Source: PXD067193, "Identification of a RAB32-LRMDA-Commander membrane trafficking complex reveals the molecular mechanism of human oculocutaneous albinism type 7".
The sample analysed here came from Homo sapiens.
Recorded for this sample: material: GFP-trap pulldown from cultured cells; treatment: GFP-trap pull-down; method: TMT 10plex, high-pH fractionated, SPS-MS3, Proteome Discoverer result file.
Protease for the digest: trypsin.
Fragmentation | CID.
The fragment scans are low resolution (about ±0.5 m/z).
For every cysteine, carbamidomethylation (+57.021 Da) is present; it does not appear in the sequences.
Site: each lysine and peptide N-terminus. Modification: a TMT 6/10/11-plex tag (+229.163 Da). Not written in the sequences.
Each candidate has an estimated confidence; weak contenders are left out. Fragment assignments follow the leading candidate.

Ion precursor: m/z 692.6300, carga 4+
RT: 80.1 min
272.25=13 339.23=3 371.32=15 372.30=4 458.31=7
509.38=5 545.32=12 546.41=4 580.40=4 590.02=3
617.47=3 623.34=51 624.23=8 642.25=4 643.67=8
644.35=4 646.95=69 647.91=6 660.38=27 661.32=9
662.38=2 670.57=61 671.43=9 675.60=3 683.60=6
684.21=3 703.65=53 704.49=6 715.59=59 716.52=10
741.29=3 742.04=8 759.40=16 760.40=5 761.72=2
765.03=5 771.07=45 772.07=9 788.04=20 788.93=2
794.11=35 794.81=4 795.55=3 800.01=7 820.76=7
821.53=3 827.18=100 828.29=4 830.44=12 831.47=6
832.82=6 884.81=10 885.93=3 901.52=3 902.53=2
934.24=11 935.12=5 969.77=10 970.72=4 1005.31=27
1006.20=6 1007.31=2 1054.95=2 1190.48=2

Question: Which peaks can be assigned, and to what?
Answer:
ion	m/z
y2 +PR	272.25
y3 +V	371.32
y5 +SS	545.32
y6 +D	660.38
y7 +V	759.40
y8 +A	830.44
y9 +A	901.52
b8 2+	715.59
b11 2+ +PLQ	884.81
b12 2+ +V	934.24
b13 2+ +A	969.77
b14 2+ +A	1005.31
y6-H2O	642.25
y3 isotope	372.30
y5 isotope	546.41
y6 isotope	661.32
y7 isotope	760.40
y8 isotope	831.47

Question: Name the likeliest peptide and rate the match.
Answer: QQQEEAEKPLQVAAVDSSVPR
Posterior probability: 99%

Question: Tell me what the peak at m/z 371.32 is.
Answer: The ion y3 gives the peak at m/z 371.32; it corresponds to the last 3 residues (VPR), charge 1+.

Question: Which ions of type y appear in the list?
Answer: y2, y3, y5, y6, y7, y8 and y9.

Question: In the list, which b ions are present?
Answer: b8, b11, b12, b13 and b14.